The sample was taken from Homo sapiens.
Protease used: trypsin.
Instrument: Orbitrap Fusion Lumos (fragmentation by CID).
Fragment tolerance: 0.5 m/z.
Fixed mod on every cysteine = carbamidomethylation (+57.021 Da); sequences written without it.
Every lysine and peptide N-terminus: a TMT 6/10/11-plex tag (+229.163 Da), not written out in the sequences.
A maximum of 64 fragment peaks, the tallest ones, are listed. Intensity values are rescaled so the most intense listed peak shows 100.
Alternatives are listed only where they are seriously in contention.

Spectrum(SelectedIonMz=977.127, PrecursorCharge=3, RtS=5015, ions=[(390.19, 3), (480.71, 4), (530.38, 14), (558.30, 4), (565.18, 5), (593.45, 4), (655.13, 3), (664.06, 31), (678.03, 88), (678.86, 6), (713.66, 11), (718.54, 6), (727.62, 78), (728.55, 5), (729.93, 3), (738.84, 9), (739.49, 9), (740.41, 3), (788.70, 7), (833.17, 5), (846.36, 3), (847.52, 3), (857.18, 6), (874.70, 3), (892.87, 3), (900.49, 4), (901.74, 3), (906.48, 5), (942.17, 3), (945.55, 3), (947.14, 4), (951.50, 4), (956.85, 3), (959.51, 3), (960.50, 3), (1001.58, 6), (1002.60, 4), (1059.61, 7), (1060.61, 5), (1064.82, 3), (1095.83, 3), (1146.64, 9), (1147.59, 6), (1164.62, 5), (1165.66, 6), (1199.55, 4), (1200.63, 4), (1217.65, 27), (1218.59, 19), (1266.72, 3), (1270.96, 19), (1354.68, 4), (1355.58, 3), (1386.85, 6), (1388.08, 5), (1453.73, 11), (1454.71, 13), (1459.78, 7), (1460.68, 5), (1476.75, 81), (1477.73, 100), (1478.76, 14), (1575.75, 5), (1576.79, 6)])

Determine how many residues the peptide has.
21 amino acid residues.

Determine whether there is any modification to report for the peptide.
No, there is none to report.

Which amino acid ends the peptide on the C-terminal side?
Lysine (K).

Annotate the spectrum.
593.45 is y3; 900.49 is y5; 1001.58 is y6; 1164.62 is y7; 1476.75 is y10; 738.84 is y10 2+; 1575.75 is y11; 788.70 is y11 2+; 857.18 is y12 2+; 1270.96 is y20 2+; 390.19 is b1; 558.30 is b3; 846.36 is b5; 1059.61 is b7; 1146.64 is b8; 1217.65 is b9; 1354.68 is b10; 678.03 is b10 2+; 1453.73 is b11; 727.62 is b11 2+; 833.17 is b13 2+; 1095.83 is b17 2+; 1459.78 is y10-NH3; 1199.55 is b9-H2O; 530.38 is a3; 1002.60 is y6 M+1; 1060.61 is b7 M+1; 1218.59 is b9 M+1; 1355.58 is b10 M+1; 1460.68 is y10-NH3 M+1; 1576.79 is y11 M+1

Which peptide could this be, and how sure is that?
#1 CPACQNVSAHVPNTYTCFCGK, confident, 99%

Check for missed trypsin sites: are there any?
None were missed.

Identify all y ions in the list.
y3, y5, y6, y7, y10, y11, y12 and y20.